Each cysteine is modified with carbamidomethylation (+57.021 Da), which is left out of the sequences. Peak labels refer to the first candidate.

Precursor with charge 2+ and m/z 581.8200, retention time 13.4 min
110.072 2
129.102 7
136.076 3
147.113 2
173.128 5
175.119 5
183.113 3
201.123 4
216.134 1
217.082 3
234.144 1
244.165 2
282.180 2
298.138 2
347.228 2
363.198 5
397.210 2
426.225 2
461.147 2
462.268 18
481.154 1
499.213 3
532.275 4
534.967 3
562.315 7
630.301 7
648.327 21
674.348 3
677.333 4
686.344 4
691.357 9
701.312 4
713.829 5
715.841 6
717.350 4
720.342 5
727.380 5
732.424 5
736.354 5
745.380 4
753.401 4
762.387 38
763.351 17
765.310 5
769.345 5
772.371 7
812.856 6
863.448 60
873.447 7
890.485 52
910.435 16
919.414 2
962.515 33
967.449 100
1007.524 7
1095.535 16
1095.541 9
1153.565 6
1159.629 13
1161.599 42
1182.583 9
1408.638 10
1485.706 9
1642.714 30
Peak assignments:
ion	m/z
y1	147.113
y2	234.144
y3	347.228
y5	562.315
y6	691.357
y7	762.387
y8	863.448
y9	962.515
y10(2+)	532.275
b2	201.123
y1-18	129.102
y2-18	216.134
y6-17	674.348
y7-17	745.380
b2-18	183.113
b3-18	282.180
a2	173.128
Putative IDs: {"VTVTAESQLSK": 0.99}
Modified residues: none
Elemental formula: C49H87N13O19
Monoisotopic mass: 1161.6241 Da
Explained intensity: 27%
Bonds covered: 9 of 10
Taxon: Chlamydomonas reinhardtii
Measured neutral mass: 1161.625 Da
Residues whose order the peaks leave open: S7-Q8

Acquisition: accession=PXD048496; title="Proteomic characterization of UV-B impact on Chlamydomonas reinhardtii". Origin (species): Chlamydomonas reinhardtii. Sample details: material: cells, membrane-enriched pellet; treatment: control (UV-B blocked); time: 16 h; medium: High Salt Medium. Digested with trypsin. The instrument was Q Exactive HF.